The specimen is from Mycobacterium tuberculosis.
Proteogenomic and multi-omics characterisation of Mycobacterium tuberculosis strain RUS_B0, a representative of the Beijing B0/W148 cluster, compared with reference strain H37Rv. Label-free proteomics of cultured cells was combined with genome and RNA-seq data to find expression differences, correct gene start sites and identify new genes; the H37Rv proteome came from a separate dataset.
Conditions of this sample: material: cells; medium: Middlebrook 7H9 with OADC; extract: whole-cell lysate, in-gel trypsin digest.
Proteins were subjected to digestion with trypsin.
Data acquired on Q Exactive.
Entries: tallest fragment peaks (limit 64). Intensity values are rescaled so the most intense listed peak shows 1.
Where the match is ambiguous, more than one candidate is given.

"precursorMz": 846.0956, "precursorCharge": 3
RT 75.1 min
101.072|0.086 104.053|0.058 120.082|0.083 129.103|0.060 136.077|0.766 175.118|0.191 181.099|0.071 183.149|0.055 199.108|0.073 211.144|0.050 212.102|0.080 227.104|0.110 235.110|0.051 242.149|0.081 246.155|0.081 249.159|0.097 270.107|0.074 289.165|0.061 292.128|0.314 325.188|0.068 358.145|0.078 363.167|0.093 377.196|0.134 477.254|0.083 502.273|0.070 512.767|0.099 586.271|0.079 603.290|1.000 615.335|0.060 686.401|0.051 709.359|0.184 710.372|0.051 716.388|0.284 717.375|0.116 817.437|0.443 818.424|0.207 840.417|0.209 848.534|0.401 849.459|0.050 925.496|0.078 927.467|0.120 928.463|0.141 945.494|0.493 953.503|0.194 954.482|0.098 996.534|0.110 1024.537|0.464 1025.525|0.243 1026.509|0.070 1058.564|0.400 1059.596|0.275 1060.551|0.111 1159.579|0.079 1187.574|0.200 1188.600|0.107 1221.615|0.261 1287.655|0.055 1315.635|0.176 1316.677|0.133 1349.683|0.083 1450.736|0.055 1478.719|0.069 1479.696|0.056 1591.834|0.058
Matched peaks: 175.12: y1, 246.16: y2, 377.20: y3, 603.29: y5, 716.39: y6, 817.44: y7, 945.49: y8, 1058.56: y9, 1221.62: y10, 1349.68: y11, 709.36: b7, 840.42: b8, 953.50: b9, 477.25: b9 2+, 1024.54: b10, 512.77: b10 2+, 1187.57: b11, 1315.64: b12, 1478.72: b13, 586.27: y5-NH3, 927.47: y8-H2O, 928.46: y8-NH3, 101.07: a2, 925.50: a9, 1287.66: a12, 183.15: int(LP-CO), 199.11: int(PT), 211.14: int(LP), 227.10: int(PE), 242.15: int(LQ), 292.13: int(YQ), 358.15: int(PEM), 363.17: int(AYQ), 104.05: immonium M, 136.08: immonium Y
Top hit: AGRPTPEMLAYQYLQTLPEMAR
Conf.: 0.99
Not ruled out: none found
Modified residues: none
Formula: C112H178N30O33S2
Calculated monoisotopic mass: 2535.2614 Da
Mass error: +1.4 ppm
Share of listed intensity explained: 71%
Cleavages seen: 14 of 21
Protein: Uncharacterized protein Rv1488 (Rv1488, P9WPR9)
Location: 266-287
Order not fixed by the main ion series: A1-E7, P18-E19